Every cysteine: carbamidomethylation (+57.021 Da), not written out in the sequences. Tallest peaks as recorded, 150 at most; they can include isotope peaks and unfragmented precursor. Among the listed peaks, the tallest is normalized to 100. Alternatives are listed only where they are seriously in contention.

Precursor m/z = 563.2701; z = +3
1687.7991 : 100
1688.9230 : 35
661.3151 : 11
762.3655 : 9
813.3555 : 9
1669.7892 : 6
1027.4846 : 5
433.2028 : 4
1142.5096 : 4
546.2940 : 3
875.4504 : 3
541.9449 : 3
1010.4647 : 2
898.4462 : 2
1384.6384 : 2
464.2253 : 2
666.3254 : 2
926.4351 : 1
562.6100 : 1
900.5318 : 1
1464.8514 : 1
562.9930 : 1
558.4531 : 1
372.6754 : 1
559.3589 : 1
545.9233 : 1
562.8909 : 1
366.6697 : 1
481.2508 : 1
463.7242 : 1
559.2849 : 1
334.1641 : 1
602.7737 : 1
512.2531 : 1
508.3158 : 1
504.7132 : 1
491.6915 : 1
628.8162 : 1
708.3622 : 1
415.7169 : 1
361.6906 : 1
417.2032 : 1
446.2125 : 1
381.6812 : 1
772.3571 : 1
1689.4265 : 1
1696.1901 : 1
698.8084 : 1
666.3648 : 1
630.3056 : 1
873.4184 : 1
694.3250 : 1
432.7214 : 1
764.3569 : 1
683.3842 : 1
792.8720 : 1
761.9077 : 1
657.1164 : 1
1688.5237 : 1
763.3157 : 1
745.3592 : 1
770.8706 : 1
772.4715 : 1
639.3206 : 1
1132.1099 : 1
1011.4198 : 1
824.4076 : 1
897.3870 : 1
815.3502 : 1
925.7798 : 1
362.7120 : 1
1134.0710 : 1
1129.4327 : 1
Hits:
#1 NK[+86.0368]HEAM[+15.9949]ITDLEER, high, 85%
Monoisotopic mass: 1686.7883 Da
Bonds covered: 7 of 12
Taxon: Mus musculus
Precursor neutral mass: 1686.788 Da
Order taken from the database: N1-A5, E12-R13
Assignments: {"372.6754": "y6-H2O 2+", "381.6812": "y6 2+", "433.2028": "y3", "463.7242": "b7 2+", "546.2940": "y4", "602.7737": "y10-H2O 2+", "661.3151": "y5", "666.3254": "b5", "762.3655": "y6", "813.3555": "b6", "875.4504": "y7", "898.4462": "a7", "926.4351": "b7", "1010.4647": "b8-NH3", "1027.4846": "b8", "1142.5096": "b9", "1384.6384": "b11", "1687.7991": "prec"}

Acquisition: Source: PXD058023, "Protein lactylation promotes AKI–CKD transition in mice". In terms of species, the sample is from Mus musculus. Sample conditions: material: kidney. Protease used: trypsin. Instrument used: timsTOF Pro. The peak lists were processed by MaxQuant, which moves fragments of known charge to their 1+ m/z.